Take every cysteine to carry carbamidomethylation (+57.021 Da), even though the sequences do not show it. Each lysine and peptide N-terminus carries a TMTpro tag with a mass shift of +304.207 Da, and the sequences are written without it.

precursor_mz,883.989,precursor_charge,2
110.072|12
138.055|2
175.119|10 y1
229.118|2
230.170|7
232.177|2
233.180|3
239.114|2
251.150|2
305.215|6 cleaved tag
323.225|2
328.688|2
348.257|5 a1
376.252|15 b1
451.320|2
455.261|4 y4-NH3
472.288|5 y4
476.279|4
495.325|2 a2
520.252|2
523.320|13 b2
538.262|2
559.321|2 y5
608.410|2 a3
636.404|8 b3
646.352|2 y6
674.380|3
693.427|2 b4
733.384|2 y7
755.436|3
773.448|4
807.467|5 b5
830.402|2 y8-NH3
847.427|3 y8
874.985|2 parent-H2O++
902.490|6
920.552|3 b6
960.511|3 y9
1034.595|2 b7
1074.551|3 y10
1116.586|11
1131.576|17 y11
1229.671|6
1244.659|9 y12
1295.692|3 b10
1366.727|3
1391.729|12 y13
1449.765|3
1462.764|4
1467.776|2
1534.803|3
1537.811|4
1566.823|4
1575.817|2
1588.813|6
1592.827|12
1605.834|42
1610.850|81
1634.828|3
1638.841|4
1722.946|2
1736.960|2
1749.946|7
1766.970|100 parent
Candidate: AFIGNLNSSSPTVR
Reliability: 99%
Not ruled out: -
Formula: C71[13C]7H128N20[15N]2O24 | Share of listed intensity explained: 48% | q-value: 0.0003 | From protein: Huntingtin (HTT, A0A9F5J5A1) | Organism: Python bivittatus | Precursor neutral mass: 1765.963 Da

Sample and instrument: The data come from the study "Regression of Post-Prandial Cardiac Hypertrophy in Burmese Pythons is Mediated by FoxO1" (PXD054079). Material from Python bivittatus was analysed. Conditions of this sample: material: heart ventricle tissue; mixed: pooled feeding timepoints (TMT multiplex). Protein cleavage by trypsin. Instrument | Q Exactive HF-X. The software merged each recognised isotope cluster into one peak at charge 1.